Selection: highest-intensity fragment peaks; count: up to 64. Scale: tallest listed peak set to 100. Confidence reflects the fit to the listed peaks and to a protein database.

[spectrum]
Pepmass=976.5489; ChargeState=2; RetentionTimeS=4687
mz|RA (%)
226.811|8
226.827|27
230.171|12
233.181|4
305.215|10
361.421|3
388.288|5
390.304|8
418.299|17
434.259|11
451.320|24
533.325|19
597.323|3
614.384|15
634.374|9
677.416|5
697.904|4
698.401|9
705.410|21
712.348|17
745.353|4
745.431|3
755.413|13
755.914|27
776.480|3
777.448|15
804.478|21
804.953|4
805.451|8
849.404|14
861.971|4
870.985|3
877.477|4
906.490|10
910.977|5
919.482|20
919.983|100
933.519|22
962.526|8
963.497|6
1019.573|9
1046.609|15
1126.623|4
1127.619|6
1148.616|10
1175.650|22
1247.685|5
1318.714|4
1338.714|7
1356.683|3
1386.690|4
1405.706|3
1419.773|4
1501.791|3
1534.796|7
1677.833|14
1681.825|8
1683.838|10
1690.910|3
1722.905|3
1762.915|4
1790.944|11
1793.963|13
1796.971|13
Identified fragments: y1 at 451.32, y2 at 614.38, y3 at 777.45, y4 at 906.49, y5 at 1019.57, y6 at 1148.62, y7 at 1247.69, y8 at 1318.71, y9 at 1419.77, y10 at 1534.80, b1 at 418.30, b2 at 533.33, b3 at 634.37, b4 at 705.41, b5 at 804.48, b6 at 933.52, b7 at 1046.61, b8 at 1175.65, b9 at 1338.71, a1 at 390.30, a4 at 677.42, a5 at 776.48, whole tag at 305.22
Assignment: (tmtpro)-IDTAVELEYYK(tmtpro) (confidence 99%)
Molecular formula: C78[13C]14H144N14[15N]4O27 | Theoretical neutral mass: 1951.0799 Da | Error: +1.7 ppm | Explained intensity: 40% | Bond coverage: 10 of 10 | Species: Bdellovibrio bacteriovorus | Neutral mass: 1951.083 Da

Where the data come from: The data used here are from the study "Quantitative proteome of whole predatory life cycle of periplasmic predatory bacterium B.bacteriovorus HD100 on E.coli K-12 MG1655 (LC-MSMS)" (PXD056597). Taxonomy: Bdellovibrio bacteriovorus HD100. Recorded for this sample: strain: HD100 and K-12 MG1655; material: cell pellet; genotype: wild type; medium: Ca/HEPES buffer. Proteins were digested with trypsin. Run on Orbitrap Fusion Lumos.